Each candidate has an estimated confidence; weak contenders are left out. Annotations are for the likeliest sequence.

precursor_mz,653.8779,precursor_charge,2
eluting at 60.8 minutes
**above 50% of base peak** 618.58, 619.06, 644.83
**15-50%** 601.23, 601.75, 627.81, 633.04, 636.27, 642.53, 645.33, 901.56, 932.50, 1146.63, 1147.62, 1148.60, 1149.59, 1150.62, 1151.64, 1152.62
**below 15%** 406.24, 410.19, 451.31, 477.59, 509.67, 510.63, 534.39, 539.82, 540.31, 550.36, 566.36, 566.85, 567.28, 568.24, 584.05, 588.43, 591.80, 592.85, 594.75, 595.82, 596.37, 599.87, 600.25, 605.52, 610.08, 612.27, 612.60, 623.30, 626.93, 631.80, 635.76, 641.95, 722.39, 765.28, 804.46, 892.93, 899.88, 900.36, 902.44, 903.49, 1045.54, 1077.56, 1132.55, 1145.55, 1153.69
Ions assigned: 642.53: y6 | 901.56: y8 | 451.31: y8^2 | 406.24: b1 | 534.39: b2 | 722.39: b4 | 932.50: b6 | 1045.54: b7 | 1132.55: b8 | 644.83: prec-H2O^2 | 902.44: y8 isotope
Proposed sequence: [+304.2071]-TQMGPLISR, 99%
Elemental formula: C50[13C]7H100N14[15N]2O16S; Theoretical neutral mass: 1305.7399 Da; Precursor mass error: +1.0 ppm; Matched intensity: 19%; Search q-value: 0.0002; Precursor neutral mass: 1305.741 Da

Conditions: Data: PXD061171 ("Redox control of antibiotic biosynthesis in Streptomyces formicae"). Sample organism: Streptomyces formicae. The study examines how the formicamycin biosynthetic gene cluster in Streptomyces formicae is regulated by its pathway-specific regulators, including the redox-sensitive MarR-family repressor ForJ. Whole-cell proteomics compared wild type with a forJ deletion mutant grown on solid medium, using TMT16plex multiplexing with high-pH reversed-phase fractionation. Experimental condition: material: whole-cell biomass; medium: SFM agar; time: 5 days growth. For digestion, trypsin was used. How were the spectra acquired? On Orbitrap Eclipse, using CID. Fragment masses are of low resolution, good to about 0.5 m/z.